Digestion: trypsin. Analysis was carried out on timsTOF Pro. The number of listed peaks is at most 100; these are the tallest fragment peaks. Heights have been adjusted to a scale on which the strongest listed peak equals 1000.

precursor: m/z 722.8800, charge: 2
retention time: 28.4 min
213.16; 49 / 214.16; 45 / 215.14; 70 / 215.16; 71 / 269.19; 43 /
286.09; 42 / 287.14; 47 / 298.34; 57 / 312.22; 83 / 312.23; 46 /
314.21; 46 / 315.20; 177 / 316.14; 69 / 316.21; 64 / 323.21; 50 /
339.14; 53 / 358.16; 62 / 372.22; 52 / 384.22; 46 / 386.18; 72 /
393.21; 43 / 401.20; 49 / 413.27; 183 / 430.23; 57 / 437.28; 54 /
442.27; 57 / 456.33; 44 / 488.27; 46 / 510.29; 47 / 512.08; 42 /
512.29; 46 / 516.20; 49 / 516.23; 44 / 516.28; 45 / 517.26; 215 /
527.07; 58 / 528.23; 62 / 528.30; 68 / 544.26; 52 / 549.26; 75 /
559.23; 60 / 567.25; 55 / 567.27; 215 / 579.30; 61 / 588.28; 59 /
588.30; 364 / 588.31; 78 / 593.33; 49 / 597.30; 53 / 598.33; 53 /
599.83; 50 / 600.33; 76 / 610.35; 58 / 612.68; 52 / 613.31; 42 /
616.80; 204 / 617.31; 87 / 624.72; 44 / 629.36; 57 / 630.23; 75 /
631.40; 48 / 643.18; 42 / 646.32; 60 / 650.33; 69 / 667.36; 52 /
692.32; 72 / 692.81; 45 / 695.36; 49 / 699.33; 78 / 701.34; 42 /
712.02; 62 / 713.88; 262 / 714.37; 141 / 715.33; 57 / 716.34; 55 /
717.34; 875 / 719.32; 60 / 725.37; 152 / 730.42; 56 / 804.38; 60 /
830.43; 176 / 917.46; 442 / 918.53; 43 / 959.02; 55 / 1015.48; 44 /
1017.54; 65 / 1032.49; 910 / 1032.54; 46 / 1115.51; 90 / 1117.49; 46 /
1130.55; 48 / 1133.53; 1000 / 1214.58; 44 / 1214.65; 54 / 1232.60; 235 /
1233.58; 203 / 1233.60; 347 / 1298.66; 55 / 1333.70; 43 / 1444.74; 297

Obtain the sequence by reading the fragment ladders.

In neutral form, the 2+ precursor at m/z 722.8800 has a mass of 1443.745 Da.

The y-ion series, read from the C-terminus, with a start of 19.018 (water plus a proton):
y 315.20: +296.18 = a gap that this step does not resolve
y 430.23: +115.03 = D
y 517.26: +87.03 = S
y 588.30: +71.04 = A
y 717.34: +129.04 = E
y 830.43: +113.09 = L/I
y 917.46: +87.03 = S
y 1032.49: +115.03 = D
y 1133.53: +101.04 = T
y 1232.60: +99.07 = V
Step from the final y ion to the whole peptide (MH+): 212.15 = possibly L/I + V (order not shown)

The b ladder begins at 1.007 (a proton) and is read from the N-terminus:
b2 213.16: +212.15 = possibly L/I + V (order not shown)
b3 312.23: +99.07 = V
b4 413.27: +101.04 = T
b5 528.30: +115.03 = D
b 1130.55: +602.25 = a gap that this step does not resolve
b 1298.66: +168.11 = a gap that this step does not resolve
Taking water and the last b ion from MH+ leaves 128.08 = K

These steps get as far as <212.15>VTDSLEASD<168.11>K, leaving the gaps open. Leu and Ile weigh the same, so both are written L.

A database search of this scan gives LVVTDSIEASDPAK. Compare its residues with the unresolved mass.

212.15 = LV (calculated 212.152)
168.11 = PA (calculated 168.090)
Total: 1443.746 Da calculated, 1443.745 Da from the precursor.

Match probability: 0.99
Peak identities: 213.16 -> b2, 312.23 -> b3, 315.20 -> y3, 401.20 -> internal SIEA, 413.27 -> b4, 430.23 -> y4, 510.29 -> b5-H2O, 517.26 -> y5, 528.30 -> b5, 567.27 -> y11 2+, 588.30 -> y6, 616.80 -> y12 2+, 699.33 -> y7-H2O, 713.88 -> prec-H2O 2+, 714.37 -> prec-NH3 2+, 717.34 -> y7, 830.43 -> y8, 917.46 -> y9, 1015.48 -> y10-NH3, 1032.49 -> y10, 1115.51 -> y11-H2O, 1130.55 -> b11, 1133.53 -> y11, 1214.58 -> y12-H2O, 1232.60 -> y12, 1233.60 -> y12 13C, 1298.66 -> b13, 1444.74 -> prec